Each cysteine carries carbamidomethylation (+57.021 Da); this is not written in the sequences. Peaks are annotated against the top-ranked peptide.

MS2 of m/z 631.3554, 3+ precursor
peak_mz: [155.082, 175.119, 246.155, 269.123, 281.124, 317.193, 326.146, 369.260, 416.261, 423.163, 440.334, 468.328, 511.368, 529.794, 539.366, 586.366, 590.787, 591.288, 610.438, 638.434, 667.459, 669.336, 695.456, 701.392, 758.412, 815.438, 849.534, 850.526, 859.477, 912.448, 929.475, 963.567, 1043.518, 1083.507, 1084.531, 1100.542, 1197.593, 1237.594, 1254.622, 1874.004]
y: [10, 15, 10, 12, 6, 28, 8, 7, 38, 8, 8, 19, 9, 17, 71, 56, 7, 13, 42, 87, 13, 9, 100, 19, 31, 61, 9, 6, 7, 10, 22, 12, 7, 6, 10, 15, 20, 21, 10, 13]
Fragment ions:
  155.082 int. GP
  175.119 y(1)
  246.155 y(2)
  269.123 int. PGN
  317.193 y(3)
  326.146 int. GPGN
  369.260 b(3)
  416.261 y(4)
  440.334 a(4)
  468.328 b(4)
  511.368 a(5)
  539.366 b(5)
  586.366 y(6)
  590.787 y(13)-NH3 2+
  610.438 a(6)
  638.434 b(6)
  667.459 a(7)
  695.456 b(7)
  701.392 y(7)
  758.412 y(8)
  815.438 y(9)
  849.534 b(9)
  859.477 b(19) 2+
  912.448 y(10)-NH3
  929.475 y(10)
  963.567 b(10)
  1043.518 y(11)
  1083.507 y(12)-NH3
  1100.542 y(12)
  1197.593 y(13)
  1237.594 y(14)-NH3
  1254.622 y(14)
Plausible peptides:
1. RVLVAVGPGNNGGDGLVAAR, near certain
Mods: none; Molecular formula: C80H138N28O25; Error: +2.9 ppm; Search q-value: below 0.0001; Protein match: NAD(P)H-hydrate epimerase (SMACR_08493, A0A8S8ZNB9); Species: Sordaria macrospora; Measured neutral mass: 1891.044 Da; Order not fixed by the main ion series: R1-L3, G15-L16

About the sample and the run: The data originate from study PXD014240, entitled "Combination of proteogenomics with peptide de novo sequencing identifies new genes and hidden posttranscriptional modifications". The sample material stems from Sordaria macrospora. Recorded for this sample: strain: R19027 (wild type); genotype: wild type; genome: PRJNA391581; material: mycelium; time: 7 days; medium: BMM liquid medium; method: trypsin digestion, pH 8. The protein sample was treated with trypsin for digestion.